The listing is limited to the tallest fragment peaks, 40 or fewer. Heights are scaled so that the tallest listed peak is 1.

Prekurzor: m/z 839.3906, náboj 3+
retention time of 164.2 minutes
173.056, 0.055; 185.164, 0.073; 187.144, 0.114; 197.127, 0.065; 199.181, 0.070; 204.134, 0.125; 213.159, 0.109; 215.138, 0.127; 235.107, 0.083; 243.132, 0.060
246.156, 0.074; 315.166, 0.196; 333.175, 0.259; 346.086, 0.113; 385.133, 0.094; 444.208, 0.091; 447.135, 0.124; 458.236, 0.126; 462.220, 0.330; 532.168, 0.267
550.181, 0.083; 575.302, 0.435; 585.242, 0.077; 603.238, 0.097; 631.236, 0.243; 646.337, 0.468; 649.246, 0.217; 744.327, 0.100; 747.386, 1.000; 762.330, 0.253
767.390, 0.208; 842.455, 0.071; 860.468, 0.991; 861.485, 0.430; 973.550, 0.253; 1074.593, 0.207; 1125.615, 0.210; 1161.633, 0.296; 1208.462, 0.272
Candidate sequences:
#1 EASDM[+15.9949]VLTDDDFSTILTAIEEGK (confidence 0.99)
Mods: oxidation on M5 | Error: -0.9 ppm | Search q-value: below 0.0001 | Protein: Calcium-transporting ATPase 1 (PMR1, P13586) | Location: 707-729 | Species: Saccharomyces cerevisiae
Fragment matches: 185.164 = internal VL-CO; 187.144 = internal LT-CO; 197.127 = internal LT-H2O; 204.134 = y2; 213.159 = internal VL; 215.138 = internal LT; 235.107 = internal FS; 243.132 = internal IE; 315.166 = y3-H2O; 333.175 = y3; 346.086 = internal DDD; 385.133 = b4-H2O; 444.208 = y4-H2O; 447.135 = internal TDDD; 462.220 = y4; 532.168 = b5-H2O; 550.181 = b5; 575.302 = y5; 631.236 = b6-H2O; 646.337 = y6; 649.246 = b6; 744.327 = b7-H2O; 747.386 = y7; 762.330 = b7; 842.455 = y8-H2O; 860.468 = y8; 973.550 = y9; 1074.593 = y10; 1161.633 = y11; 1208.462 = b11

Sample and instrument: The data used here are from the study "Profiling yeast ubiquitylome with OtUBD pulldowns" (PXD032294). The sample comes from Saccharomyces cerevisiae. Sample conditions: material: whole cell lysate, affinity pulldown eluate; medium: YPD; time: mid-exponential phase. The protein sample was treated with trypsin for digestion. For these measurements the instrument was Q Exactive.